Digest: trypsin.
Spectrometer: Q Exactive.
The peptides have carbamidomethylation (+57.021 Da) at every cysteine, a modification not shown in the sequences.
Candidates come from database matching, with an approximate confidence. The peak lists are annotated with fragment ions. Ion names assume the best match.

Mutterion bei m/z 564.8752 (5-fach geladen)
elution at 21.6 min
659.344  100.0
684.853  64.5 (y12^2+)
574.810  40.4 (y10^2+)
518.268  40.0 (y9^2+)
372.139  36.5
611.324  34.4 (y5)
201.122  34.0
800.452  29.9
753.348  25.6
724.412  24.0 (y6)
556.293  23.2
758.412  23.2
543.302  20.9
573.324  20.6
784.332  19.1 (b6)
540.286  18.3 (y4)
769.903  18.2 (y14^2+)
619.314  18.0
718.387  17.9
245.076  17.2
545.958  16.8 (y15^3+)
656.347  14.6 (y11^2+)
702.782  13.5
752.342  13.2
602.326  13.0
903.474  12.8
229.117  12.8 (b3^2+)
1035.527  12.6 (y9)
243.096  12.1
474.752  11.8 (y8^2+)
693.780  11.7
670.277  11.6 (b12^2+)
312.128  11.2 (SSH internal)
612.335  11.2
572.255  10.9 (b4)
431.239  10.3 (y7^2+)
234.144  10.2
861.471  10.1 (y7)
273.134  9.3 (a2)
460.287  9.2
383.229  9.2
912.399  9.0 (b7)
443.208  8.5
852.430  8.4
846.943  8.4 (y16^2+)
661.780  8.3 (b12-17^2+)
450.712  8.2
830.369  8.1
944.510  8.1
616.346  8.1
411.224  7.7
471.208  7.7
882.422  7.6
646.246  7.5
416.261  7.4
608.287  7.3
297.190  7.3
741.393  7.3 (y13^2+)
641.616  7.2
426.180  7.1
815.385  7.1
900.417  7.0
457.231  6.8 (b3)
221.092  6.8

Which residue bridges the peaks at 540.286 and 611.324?
A gap of 71.038 fits alanine (A), residue mass 71.037.

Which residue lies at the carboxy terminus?
Arginine, i.e. R.

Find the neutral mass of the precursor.
2819.340 Da. Working: subtract the proton mass 1.00728 from the m/z, then multiply by 5.

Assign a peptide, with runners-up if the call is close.
NWRDPDQTDGPGLGYLSSHIAHVER (prob. 99%)

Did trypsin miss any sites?
After R3; 1 in total.

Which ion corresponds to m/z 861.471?
For m/z 861.471, the assignment is y7: the last 7 residues (HIAHVER), charge 1+.

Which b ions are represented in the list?
b3, b4, b6, b7 and b12.

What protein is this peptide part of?
Gelsolin (GSN, A0A8I3P0N3), residues 484 to 508.